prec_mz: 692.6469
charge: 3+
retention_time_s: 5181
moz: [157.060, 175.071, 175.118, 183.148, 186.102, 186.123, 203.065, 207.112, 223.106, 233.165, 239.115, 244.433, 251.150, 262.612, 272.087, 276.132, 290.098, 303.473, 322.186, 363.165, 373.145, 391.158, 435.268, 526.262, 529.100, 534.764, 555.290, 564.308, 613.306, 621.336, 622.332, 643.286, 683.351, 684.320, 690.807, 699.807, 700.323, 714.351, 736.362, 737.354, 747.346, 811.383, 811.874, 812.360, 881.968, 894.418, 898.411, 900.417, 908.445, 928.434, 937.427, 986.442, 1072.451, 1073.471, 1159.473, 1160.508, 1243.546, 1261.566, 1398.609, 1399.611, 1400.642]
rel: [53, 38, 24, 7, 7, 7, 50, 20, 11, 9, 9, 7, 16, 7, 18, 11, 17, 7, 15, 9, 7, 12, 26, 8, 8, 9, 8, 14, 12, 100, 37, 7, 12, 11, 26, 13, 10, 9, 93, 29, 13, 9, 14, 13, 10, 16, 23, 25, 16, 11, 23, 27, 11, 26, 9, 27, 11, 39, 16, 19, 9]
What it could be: {"SDSFQLHTSSSYDGEIFR": 0.99}
PTMs: none
Formula: C90H130N24O33
Theoretical neutral mass: 2074.9232 Da
Mass error: -2.1 ppm
Species: Bacillus atrophaeus
Precursor neutral mass: 2074.919 Da
Annotation: 175.071 -> a2, 175.118 -> y1, 203.065 -> b2, 251.150 -> internal-LH, 272.087 -> b3-H2O, 276.132 -> internal-FQ, 290.098 -> b3, 322.186 -> y2, 363.165 -> internal-SFQ, 435.268 -> y3, 564.308 -> y4, 621.336 -> y5, 690.807 -> y12-H2O++, 699.807 -> y12++, 736.362 -> y6, 747.346 -> y13-H2O++, 811.383 -> y14-H2O++, 811.874 -> y14-NH3++, 898.411 -> b8-H2O, 928.434 -> y16-H2O++, 937.427 -> y16++, 986.442 -> y8, 1072.451 -> b10-H2O, 1073.471 -> y9, 1159.473 -> b11-H2O, 1160.508 -> y10, 1243.546 -> y11-H2O, 1261.566 -> y11, 1398.609 -> y12, 1399.611 -> y12 iso1

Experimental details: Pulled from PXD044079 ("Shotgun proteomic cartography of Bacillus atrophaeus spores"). Organism: Bacillus atrophaeus ATCC 9372. Shotgun proteomics was used to catalogue the proteome of Bacillus atrophaeus spores, a biological indicator used to test decontamination procedures. Four spore protein samples were analysed. Sample details: strain: ATCC 9372; material: spores; extract: SDS-PAGE single band, trypsin digest. Protease for the digest: trypsin. Note that the instrument was Q Exactive HF.